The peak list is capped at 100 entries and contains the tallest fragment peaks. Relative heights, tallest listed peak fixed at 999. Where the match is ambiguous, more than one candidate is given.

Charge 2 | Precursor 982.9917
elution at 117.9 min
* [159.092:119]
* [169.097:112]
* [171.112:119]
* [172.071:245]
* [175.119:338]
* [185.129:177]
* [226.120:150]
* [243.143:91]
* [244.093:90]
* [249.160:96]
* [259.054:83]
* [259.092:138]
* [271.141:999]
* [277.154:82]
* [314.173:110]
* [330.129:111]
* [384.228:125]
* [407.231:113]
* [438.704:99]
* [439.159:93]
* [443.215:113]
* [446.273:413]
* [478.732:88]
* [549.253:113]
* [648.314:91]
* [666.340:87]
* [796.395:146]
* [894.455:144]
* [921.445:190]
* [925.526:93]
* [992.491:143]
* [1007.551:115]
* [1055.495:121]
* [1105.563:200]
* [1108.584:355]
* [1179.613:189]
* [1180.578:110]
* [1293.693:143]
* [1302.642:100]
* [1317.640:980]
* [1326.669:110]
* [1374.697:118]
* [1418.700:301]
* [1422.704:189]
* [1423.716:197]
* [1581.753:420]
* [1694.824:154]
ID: NGVIYTPDLASC[+57.0215]LDGITR
Confidence: confident
Next best: none
Modified residues: carbamidomethylation on C12; Molecular formula: C84H137N23O29S; Calculated mass: 1963.9673 Da; Mass error: +0.8 ppm; Protein match: Branched-chain-amino-acid aminotransferase (ilvE, Q1LR47); Position in protein: 205-222; Species: Cupriavidus metallidurans; Neutral mass: 1963.969 Da
Ions assigned:
- y1, 175.119
- y4, 446.273
- y8, 921.445
- y9, 992.491
- y10, 1105.563
- y12, 1317.640
- y13, 1418.700
- y14, 1581.753
- y15, 1694.824
- b2, 172.071
- b3, 271.141
- b4, 384.228
- a3, 243.143
- int. GI, 171.112
- int. LA, 185.129
- int. IY-CO, 249.160
- int. IY, 277.154

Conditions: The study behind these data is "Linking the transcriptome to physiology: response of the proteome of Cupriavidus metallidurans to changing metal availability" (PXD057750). The sample originates from Cupriavidus metallidurans CH34. Sample conditions: medium: Tris-buffered mineral salt medium with sodium gluconate. enzyme=trypsin. Instrument and fragmentation method: Orbitrap Exploris 480, HCD.